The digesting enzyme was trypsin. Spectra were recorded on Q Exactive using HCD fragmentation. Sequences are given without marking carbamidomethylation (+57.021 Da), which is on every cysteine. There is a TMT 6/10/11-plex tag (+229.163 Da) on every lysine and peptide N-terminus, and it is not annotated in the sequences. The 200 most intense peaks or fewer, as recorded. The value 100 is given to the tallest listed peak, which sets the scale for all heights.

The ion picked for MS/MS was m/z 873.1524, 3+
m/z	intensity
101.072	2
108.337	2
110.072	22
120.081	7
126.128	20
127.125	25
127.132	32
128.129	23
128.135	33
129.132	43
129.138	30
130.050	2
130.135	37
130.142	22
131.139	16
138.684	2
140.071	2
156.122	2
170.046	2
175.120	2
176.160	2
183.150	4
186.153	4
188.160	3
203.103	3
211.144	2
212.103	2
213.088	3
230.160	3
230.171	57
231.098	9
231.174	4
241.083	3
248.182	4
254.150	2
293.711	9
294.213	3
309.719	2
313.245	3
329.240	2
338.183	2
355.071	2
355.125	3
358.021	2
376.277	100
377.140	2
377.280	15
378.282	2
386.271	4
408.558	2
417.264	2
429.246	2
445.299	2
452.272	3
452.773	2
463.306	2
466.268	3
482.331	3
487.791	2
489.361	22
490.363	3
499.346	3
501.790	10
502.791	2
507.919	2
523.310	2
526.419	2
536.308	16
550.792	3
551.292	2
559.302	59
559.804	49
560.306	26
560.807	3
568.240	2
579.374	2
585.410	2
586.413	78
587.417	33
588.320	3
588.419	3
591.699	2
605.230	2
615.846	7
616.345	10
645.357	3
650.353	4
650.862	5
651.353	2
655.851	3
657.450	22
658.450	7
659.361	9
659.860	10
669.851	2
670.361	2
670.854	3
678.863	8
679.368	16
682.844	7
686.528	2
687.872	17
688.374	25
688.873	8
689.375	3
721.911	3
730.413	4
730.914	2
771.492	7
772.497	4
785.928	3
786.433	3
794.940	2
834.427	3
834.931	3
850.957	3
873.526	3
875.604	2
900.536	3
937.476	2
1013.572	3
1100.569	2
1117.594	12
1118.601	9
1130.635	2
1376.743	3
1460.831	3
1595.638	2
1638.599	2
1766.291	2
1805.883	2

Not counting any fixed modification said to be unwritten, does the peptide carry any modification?
No, there is none to report.

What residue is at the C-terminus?
K, lysine.

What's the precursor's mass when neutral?
2616.435 Da = 3 × (m/z − 1.00728).

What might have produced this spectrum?
RIFNNGADLSGITEENAPLK (almost certain, 99%)

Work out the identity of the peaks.
imm F = 120.081; reporter = 126.128; reporter = 127.125; reporter = 127.132; reporter = 128.129; reporter = 128.135; reporter = 129.132; reporter = 129.138; reporter = 130.135; reporter = 130.142; reporter = 131.139; PL-CO internal = 183.150; TE-CO internal = 203.103; PL internal = 211.144; TE-H2O internal = 213.088; tag ion = 230.171; TE internal = 231.098; tag ion+i = 231.174; y3(2+) = 293.711; y3(2+)+i = 294.213; y1 = 376.277; y1+i = 377.280; y1+2i = 378.282; b1 = 386.271; b5-NH3(2+) = 429.246; b6(2+) = 466.268; b2-NH3 = 482.331; y2 = 489.361; y2+i = 490.363; b7(2+) = 501.790; b8-NH3(2+) = 550.792; b8-NH3(2+)+i = 551.292; b8(2+) = 559.302; b8(2+)+i = 559.804; b8(2+)+2i = 560.306; b8(2+)+3i = 560.807; y3 = 586.413; y3+i = 587.417; y3+2i = 588.419; b9(2+) = 615.846; b9(2+)+i = 616.345; b10-H2O(2+) = 650.353; y4 = 657.450; y4+i = 658.450; b10(2+) = 659.361; b10(2+)+i = 659.860; b11-H2O(2+) = 678.863; b11(2+) = 687.872; b11(2+)+i = 688.374; b11(2+)+2i = 688.873; b11(2+)+3i = 689.375; y5 = 771.492; y5+i = 772.497; b13-H2O(2+) = 785.928; b13-H2O(2+)+i = 786.433; b13(2+) = 794.940; y6 = 900.536; b8-NH3 = 1100.569; b8 = 1117.594; b8+i = 1118.601; y8 = 1130.635

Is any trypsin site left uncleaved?
Yes; the enzyme missed 1, after R1.

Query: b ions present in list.
b1, b6, b7, b8, b9, b10, b11 and b13.

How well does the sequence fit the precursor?
The deviation from the calculated m/z of 873.1498 is +2.9 ppm.